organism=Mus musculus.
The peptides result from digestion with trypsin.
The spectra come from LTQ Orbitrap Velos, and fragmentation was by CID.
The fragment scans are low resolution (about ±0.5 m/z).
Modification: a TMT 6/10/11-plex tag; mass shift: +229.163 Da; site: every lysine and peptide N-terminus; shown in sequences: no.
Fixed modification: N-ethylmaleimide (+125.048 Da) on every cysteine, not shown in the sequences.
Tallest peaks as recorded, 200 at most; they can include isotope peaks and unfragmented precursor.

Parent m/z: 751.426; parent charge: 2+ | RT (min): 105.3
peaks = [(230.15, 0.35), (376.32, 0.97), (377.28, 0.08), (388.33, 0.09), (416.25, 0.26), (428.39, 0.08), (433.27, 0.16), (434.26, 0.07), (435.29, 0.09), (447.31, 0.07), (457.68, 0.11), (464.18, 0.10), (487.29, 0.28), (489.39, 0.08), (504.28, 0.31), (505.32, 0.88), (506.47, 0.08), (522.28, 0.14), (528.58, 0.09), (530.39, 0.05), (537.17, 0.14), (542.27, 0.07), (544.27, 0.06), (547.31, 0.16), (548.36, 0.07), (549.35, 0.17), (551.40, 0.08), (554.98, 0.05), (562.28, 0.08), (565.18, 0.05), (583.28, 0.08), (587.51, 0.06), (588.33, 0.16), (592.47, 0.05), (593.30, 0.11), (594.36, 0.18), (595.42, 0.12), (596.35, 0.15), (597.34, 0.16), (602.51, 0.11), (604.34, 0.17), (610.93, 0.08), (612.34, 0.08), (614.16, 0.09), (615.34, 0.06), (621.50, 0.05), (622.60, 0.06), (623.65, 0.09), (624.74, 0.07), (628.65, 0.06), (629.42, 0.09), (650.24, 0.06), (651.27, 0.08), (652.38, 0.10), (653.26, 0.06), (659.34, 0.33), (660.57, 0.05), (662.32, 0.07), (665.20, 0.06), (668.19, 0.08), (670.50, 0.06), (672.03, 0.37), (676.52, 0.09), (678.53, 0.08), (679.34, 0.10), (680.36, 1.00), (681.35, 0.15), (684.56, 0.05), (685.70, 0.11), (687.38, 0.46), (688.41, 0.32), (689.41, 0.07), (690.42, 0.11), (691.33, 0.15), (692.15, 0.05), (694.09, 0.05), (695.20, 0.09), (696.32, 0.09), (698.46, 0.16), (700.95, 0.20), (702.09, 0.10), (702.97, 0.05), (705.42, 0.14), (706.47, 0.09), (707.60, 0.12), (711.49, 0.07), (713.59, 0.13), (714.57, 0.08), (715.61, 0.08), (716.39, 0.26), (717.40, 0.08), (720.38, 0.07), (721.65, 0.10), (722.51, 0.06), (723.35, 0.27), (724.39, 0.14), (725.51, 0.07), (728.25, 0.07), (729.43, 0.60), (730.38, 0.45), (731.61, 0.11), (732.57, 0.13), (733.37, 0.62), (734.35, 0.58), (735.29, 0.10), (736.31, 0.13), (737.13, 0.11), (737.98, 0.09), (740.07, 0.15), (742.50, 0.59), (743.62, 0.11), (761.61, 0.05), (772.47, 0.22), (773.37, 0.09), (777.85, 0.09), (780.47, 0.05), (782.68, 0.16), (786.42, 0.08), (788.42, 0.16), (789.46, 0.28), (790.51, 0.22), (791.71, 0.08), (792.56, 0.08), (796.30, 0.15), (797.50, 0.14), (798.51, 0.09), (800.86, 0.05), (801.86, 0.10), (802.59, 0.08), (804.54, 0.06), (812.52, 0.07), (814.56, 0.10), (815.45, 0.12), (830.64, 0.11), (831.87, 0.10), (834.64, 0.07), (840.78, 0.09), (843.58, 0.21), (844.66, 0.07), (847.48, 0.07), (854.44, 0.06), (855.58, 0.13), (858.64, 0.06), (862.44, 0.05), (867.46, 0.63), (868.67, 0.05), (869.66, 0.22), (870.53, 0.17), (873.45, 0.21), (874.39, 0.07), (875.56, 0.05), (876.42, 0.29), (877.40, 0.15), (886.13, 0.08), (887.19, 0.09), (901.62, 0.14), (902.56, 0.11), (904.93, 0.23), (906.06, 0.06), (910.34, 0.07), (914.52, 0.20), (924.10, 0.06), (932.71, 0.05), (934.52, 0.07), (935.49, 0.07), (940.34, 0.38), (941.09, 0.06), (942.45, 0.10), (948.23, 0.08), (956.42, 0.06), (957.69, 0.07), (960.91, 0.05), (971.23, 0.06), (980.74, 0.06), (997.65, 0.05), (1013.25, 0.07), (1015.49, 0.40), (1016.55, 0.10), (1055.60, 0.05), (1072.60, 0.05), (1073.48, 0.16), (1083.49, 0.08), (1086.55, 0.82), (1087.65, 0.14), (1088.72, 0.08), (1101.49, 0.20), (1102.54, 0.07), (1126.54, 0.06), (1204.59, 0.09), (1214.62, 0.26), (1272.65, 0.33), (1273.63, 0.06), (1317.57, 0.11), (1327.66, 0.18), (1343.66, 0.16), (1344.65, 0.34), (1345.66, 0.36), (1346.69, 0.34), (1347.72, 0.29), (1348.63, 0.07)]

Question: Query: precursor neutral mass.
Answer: With 1.00728 as the proton mass, (m/z − 1.00728) × 2 = 1500.837 Da.

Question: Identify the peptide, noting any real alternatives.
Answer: WATALTCLLR 99%

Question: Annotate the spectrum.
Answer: a(1) (388.33); b(1) (416.25); b(2) (487.29); b(3) (588.33); y(4)-NH3 (612.34); y(4) (629.42); b(4) (659.34); y(5) (730.38); prec-H2O²⁺ (742.50); b(5) (772.47); b(5) M+1 (773.37); y(6) (843.58); y(6) M+1 (844.66); b(6) (873.45); b(6) M+1 (874.39); y(7) (914.52); y(8) (1015.49); y(8) M+1 (1016.55); b(7)-H2O (1083.49); y(9) (1086.55); y(9) M+1 (1087.65); b(7) (1101.49); b(7) M+1 (1102.54); b(8) (1214.62); b(9) (1327.66)

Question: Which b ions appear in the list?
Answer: b1, b2, b3, b4, b5, b6, b7, b8 and b9.

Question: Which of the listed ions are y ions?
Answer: y4, y5, y6, y7, y8 and y9.

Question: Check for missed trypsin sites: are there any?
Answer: Zero missed sites.

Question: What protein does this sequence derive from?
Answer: Sphingosine kinase 2 (Sphk2, Q9JIA7), residues 118 to 127.